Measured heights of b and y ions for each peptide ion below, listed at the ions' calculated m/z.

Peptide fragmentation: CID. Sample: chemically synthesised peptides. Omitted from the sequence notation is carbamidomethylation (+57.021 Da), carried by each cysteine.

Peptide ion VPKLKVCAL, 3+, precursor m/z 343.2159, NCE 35
132.10	6	y1+
163.12	1	b3++
197.13	1	b2+
203.14	1	y2+
219.66	1	b4++
283.70	1	b5++
325.22	1	b3+
333.24	1	b6++
352.21	1	y6++
363.17	1	y3+
413.25	2	b7++
416.26	1	y7++
438.31	1	b4+
448.77	100	b8++
462.24	1	y4+
464.79	58	y8++
566.40	1	b5+
590.33	1	y5+
665.47	1	b6+
703.42	1	y6+
831.51	1	y7+

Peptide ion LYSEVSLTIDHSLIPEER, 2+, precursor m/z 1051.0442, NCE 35
304.16	5	y2+
364.19	1	b3+
433.20	1	y3+
493.23	2	b4+
530.26	73	y4+
548.28	1	y9++
592.30	1	b5+
604.82	1	y10++
629.82	1	b11++
643.34	18	y5+
655.34	1	y11++
673.34	1	b12++
679.33	2	b6+
711.88	2	y12++
755.40	7	y13++
756.43	11	y6+
786.42	1	b14++
792.41	4	b7+
804.93	7	y14++
843.46	23	y7+
869.45	4	y15++
893.46	2	b8+
912.97	16	y16++
980.52	35	y8+
994.50	4	y17++
1006.55	7	b9+
1095.54	35	y9+
1121.57	5	b10+
1208.63	22	y10+
1258.63	12	b11+
1309.67	39	y11+
1345.66	8	b12+
1422.76	11	y12+
1458.75	17	b13+
1509.79	26	y13+
1571.83	100	b14+
1608.86	3	y14+
1668.88	1	b15+
1737.90	1	y15+
1797.93	7	b16+
1824.93	1	y16+
1926.97	6	b17+

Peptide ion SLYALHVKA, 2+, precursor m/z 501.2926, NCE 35
201.12	32	b2+
218.15	13	y2+
284.18	1	y5++
317.22	14	y3+
343.19	1	b6++
364.19	17	b3+
392.72	4	b7++
401.23	100	y7++
435.22	15	b4+
454.28	21	y4+
456.77	34	b8++
548.31	5	b5+
567.36	24	y5+
638.40	44	y6+
685.37	17	b6+
784.44	28	b7+
801.46	96	y7+
912.53	1	b8+
914.55	1	y8+

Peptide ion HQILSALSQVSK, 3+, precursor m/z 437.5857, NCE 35
147.11	6	y1+
167.11	1	y3++
190.11	1	b3++
231.14	1	y4++
234.14	14	y2+
246.65	8	b4++
266.12	3	b2+
274.66	10	y5++
290.17	10	b5++
325.68	15	b6++
331.20	32	y6++
333.21	8	y3+
366.72	8	y7++
379.21	11	b3+
382.23	90	b7++
410.23	22	y8++
425.74	100	b8++
461.27	12	y4+
466.77	2	y9++
489.77	5	b9++
492.29	14	b4+
523.32	1	y10++
539.31	41	b10++
548.30	81	y5+
579.32	12	b5+
582.82	30	b11++
587.35	1	y11++
650.36	46	b6+
661.39	24	y6+
732.43	4	y7+
763.45	6	b7+
819.46	7	y8+
850.48	1	b8+
978.54	1	b9+

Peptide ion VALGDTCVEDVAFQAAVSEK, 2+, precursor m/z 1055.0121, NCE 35
341.22	1	b4+
363.19	21	y3+
456.25	7	b5+
462.26	13	y4+
525.28	1	y10++
533.29	17	y5+
557.29	6	b6+
604.33	22	y6+
647.32	1	y12++
717.32	8	b7+
732.39	29	y7+
776.87	9	y14++
816.39	14	b8+
827.39	4	y15++
879.46	66	y8+
913.42	6	y17++
945.43	16	b9+
950.49	100	y9+
969.96	56	y18++
1005.48	17	y19++
1049.56	1	y10+
1060.46	10	b10+
1159.53	34	b11+
1164.59	44	y11+
1230.57	22	b12+
1293.63	66	y12+
1377.64	18	b13+
1392.70	32	y13+
1505.69	12	b14+
1552.73	23	y14+
1576.73	17	b15+
1647.77	11	b16+
1653.78	19	y15+
1746.84	27	b17+
1768.81	4	y16+
1825.83	5	y17+
1833.87	2	b18+
1962.91	5	b19+

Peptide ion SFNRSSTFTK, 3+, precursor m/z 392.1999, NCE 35
147.11	1	y1+
198.12	1	y3++
235.11	9	b2+
248.64	2	y4++
253.13	2	b4++
292.16	1	y5++
296.65	2	b5++
335.67	1	y6++
340.16	2	b6++
349.15	1	b3+
390.69	1	b7++
395.23	1	y3+
413.72	2	y7++
464.22	1	b8++
470.75	100	y8++
496.28	5	y4+
505.25	1	b4+
514.74	1	b9++
583.31	2	y5+
592.28	1	b5+
670.34	1	y6+
679.32	1	b6+
780.36	1	b7+
826.44	1	y7+
927.43	1	b8+

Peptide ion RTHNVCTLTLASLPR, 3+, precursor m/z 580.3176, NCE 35
175.12	2	y1+
193.13	1	y3++
198.11	1	b3++
236.65	1	y4++
255.13	7	b4++
258.16	3	b2+
272.17	16	y5++
272.17	16	y2+
304.67	12	b5++
379.23	3	y7++
384.68	12	b6++
385.26	22	y3+
395.21	6	b3+
435.21	20	b7++
435.77	20	y8++
472.29	56	y4+
486.30	6	y9++
491.75	34	b8++
509.26	15	b4+
542.27	84	b9++
543.32	100	y5+
566.31	22	y10++
598.81	47	b10++
608.33	15	b5+
615.85	3	y11++
634.33	88	b11++
656.41	39	y6+
672.87	3	y12++
677.85	36	b12++
734.39	14	b13++
741.40	5	y13++
757.46	58	y7+
768.36	19	b6+
782.92	8	b14++
791.92	1	y14++
869.40	2	b7+
870.54	10	y8+
971.59	7	y9+
982.49	8	b8+
1083.54	1	b9+
1131.62	5	y10+
1196.62	1	b10+
1267.66	1	b11+

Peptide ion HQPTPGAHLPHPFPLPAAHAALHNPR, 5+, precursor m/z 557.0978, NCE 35
175.10	1	y4+++
175.12	1	y1+
182.09	1	b3++
212.79	1	y5+++
232.62	1	b4++
236.47	1	y6+++
260.15	1	y7+++
262.14	1	y4++
266.12	6	b2+
272.17	2	y2+
276.14	1	b8+++
281.14	1	b5++
305.84	1	y8+++
313.83	1	b9+++
329.51	1	y9+++
345.17	1	b7++
346.18	1	b10+++
353.19	1	y10+++
354.20	1	y6++
363.18	1	b3+
385.54	4	y11+++
386.21	6	y3+
389.72	2	y7++
391.87	4	b11+++
413.70	2	b8++
424.22	5	b12+++
455.59	10	y13+++
458.25	4	y8++
464.23	63	b4+
470.24	6	b9++
473.24	46	b13+++
504.61	1	y14+++
518.77	2	b10++
523.27	4	y4+
529.29	8	y10++
543.29	16	b15+++
561.28	1	b5+
575.64	1	b16+++
577.81	34	y11++
582.65	1	y16+++
587.30	20	b11++
599.32	2	b17+++
618.30	2	b6+
623.00	1	b18+++
634.35	3	y12++
635.83	1	b12++
636.36	3	y5+
652.70	1	y18+++
668.68	1	b19+++
682.88	100	y13++
689.34	2	b7+
692.36	2	b20+++
698.38	4	y19+++
707.39	4	y6+
709.36	15	b13++
753.74	1	b22+++
756.42	2	y14++
773.42	19	y22+++
778.43	3	y7+
799.42	1	b23+++
804.94	3	y15++
814.43	3	b15++
826.40	1	b8+
837.44	1	b24+++
839.45	1	y24+++
869.79	1	b25+++
873.47	1	y16++
882.14	1	y25+++
898.47	1	b17++
915.49	1	y8+
922.00	1	y17++
939.48	2	b9+
978.54	1	y18++
986.53	1	y9+
1002.52	1	b19++
1036.53	1	b10+
1073.56	1	b21++
1154.62	1	y11+
1198.63	1	b23++
1364.75	1	y13+

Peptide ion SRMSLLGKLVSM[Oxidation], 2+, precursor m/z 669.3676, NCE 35
244.14	8	b2+
253.09	62	y2+
352.15	17	y3+
373.20	10	b7++
375.18	12	b3+
382.22	3	y7++
437.25	11	b8++
462.21	15	b4+
465.24	26	y4+
482.28	1	y9++
493.79	50	b9++
543.33	83	b10++
547.80	10	y10++
575.30	40	b5+
586.84	67	b11++
593.33	26	y5+
650.35	36	y6+
688.38	100	b6+
745.40	37	b7+
763.44	33	y7+
873.50	96	b8+
876.52	5	y8+
963.55	10	y9+
986.58	69	b9+
1085.65	81	b10+
1094.59	9	y10+
1172.68	35	b11+

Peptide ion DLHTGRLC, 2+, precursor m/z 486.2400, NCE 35
179.05	4	y1+
229.12	2	b2+
234.12	1	b4++
253.13	1	y4++
292.13	2	y2+
303.66	1	y5++
340.68	3	b6++
366.18	20	b3+
372.18	100	y6++
397.22	5	b7++
428.73	30	y7++
448.23	1	y3+
467.22	9	b4+
505.26	28	y4+
524.25	1	b5+
606.30	65	y5+
680.35	3	b6+
743.36	9	y6+
793.43	6	b7+
856.45	1	y7+

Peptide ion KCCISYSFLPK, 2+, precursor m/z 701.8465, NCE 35
244.17	32	y2+
289.13	5	b2+
296.18	1	y5++
325.14	1	b5++
357.25	5	y3+
421.23	1	y7++
449.16	2	b3+
450.19	2	b7++
504.32	3	y4+
557.78	1	y9++
562.25	6	b4+
580.27	3	b9++
591.35	9	y5+
628.79	8	b10++
637.80	49	y10++
649.28	5	b5+
754.41	11	y6+
812.34	5	b6+
841.45	38	y7+
899.38	3	b7+
954.53	22	y8+
1046.44	14	b8+
1114.56	35	y9+
1159.53	100	b9+
1256.58	1	b10+
1274.59	69	y10+

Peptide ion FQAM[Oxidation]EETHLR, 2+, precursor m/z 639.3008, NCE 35
276.13	33	b2+
288.20	10	y2+
328.18	1	y5++
347.17	12	b3+
425.26	15	y3+
466.22	5	y7++
494.21	4	b4+
501.74	38	y8++
526.31	24	y4+
552.24	1	b9++
565.77	10	y9++
623.25	4	b5+
655.35	17	y5+
752.29	4	b6+
784.39	28	y6+
853.34	2	b7+
931.43	28	y7+
990.40	7	b8+
1002.47	100	y8+
1103.48	10	b9+
1130.53	1	y9+

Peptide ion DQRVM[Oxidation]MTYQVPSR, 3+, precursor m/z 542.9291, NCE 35
175.12	9	y1+
180.11	2	y3++
200.60	2	b3++
229.64	5	y4++
244.09	4	b2+
250.13	1	b4++
262.15	3	y2+
323.65	4	b5++
359.20	78	y3+
375.20	16	y6++
389.17	7	b6++
400.19	5	b3+
458.27	47	y4+
491.24	15	y8++
499.26	20	b4+
521.23	65	b8++
564.76	9	y9++
585.26	57	b9++
586.33	83	y5+
614.30	15	y10++
634.79	100	b10++
646.30	14	b5+
683.32	10	b11++
692.35	21	y11++
726.83	4	b12++
749.39	28	y6+
756.38	4	y12++
777.34	6	b6+
850.44	5	y7+
878.39	10	b7+
981.48	3	y8+
1041.45	4	b8+
1128.52	1	y9+
1169.51	2	b9+
1227.59	1	y10+
1268.58	1	b10+

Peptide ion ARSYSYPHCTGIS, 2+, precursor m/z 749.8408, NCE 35
219.13	1	y2+
228.15	1	b2+
276.16	1	y3+
315.18	1	b3+
364.67	1	b6++
377.20	1	y4+
386.18	1	y7++
413.20	1	b7++
467.71	3	y8++
478.24	2	b4+
481.73	8	b8++
511.22	1	y9++
537.23	4	y5+
561.74	14	b9++
565.27	6	b5+
592.76	1	y10++
612.27	12	b10++
636.27	1	y11++
640.78	60	b11++
674.29	8	y6+
697.32	100	b12++
714.32	2	y12++
728.34	42	b6+
771.35	25	y7+
825.39	4	b7+
934.41	4	y8+
962.45	19	b8+
1021.44	1	y9+
1122.48	4	b9+
1184.50	1	y10+
1223.53	1	b10+
1271.54	1	y11+
1280.55	1	b11+